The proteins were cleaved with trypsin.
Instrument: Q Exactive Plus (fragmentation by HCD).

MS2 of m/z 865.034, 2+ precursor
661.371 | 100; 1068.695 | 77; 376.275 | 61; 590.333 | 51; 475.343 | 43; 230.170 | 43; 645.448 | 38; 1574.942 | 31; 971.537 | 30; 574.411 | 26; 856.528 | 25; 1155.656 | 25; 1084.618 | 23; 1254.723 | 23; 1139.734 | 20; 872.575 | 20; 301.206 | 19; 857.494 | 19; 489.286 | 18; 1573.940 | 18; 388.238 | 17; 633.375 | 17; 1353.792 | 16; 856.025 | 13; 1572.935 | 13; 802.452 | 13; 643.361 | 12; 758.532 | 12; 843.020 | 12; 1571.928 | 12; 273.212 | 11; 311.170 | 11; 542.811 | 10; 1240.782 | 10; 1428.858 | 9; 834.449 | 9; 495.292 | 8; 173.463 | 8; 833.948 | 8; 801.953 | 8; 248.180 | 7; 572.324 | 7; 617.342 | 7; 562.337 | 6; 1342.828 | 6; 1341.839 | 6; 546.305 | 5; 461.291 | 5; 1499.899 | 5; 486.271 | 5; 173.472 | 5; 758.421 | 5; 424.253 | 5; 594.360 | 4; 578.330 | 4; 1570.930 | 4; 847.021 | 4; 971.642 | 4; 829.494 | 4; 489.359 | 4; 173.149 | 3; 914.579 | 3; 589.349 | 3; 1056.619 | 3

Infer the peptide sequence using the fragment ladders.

With m/z 865.034 and charge 2+, the precursor has a neutral mass of 1728.053 Da.

Stepping through the y ions from the C-terminus, beginning from water plus a proton (19.018):
y1 376.275: +357.257 = K(+229.16)
y2 475.343: +99.068 = V
y3 574.411: +99.068 = V
y4 645.448: +71.037 = A
y5 758.532: +113.084 = L/I
y6 872.575: +114.043 = N
y7 971.642: +99.067 = V
y8 1068.695: +97.053 = P
y9 1139.734: +71.039 = A
y10 1240.782: +101.048 = T
y12 1428.858: +188.076 = tentatively G + M, or S + T, order unknown
Last y -> MH+ (whole peptide): 300.20 = A with the terminal +229.16

b ions: N-terminus first, starting mass one proton (1.007):
b1 301.206: +300.199 = A with the terminal +229.16
b2 388.238: +87.032 = S
b3 489.286: +101.048 = T
b4 590.333: +101.047 = T
b5 661.371: +71.038 = A
b6 758.421: +97.050 = P
b7 857.494: +99.073 = V
b8 971.537: +114.043 = N
b9 1084.618: +113.081 = L/I
b10 1155.656: +71.038 = A
b11 1254.723: +99.067 = V
b12 1353.792: +99.069 = V
What remains between the final b ion and the whole peptide (MH+, less water)? 357.26 = K(+229.16)

The matched peptide reads [TMT6plex]-ASTTAPVNIAVVK[TMT6plex] and has a calculated mass of 1728.055 Da. Telling L from I takes more than these masses.

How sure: confident, 99%
Explained peaks: y1 at 376.28, y2 at 475.34, y3 at 574.41, y4 at 645.45, y5 at 758.53, y6 at 872.58, y7 at 971.64, y8 at 1068.70, y9 at 1139.73, y10 at 1240.78, y12 at 1428.86, b1 at 301.21, b2 at 388.24, b3 at 489.29, b4 at 590.33, b5 at 661.37, b6 at 758.42, b7 at 857.49, b8 at 971.54, b9 at 1084.62, b10 at 1155.66, b11 at 1254.72, b12 at 1353.79, b4-H2O at 572.32, b5-H2O at 643.36, a1 at 273.21, a3 at 461.29, a4 at 562.34, a5 at 633.38, a7 at 829.49, a9 at 1056.62, p-H2O++ at 856.03, PVN internal at 311.17, PVNI internal at 424.25, PVNIA internal at 495.29, PVNIAV internal at 594.36, cleaved tag at 230.17, p-H2O++ isotope at 856.53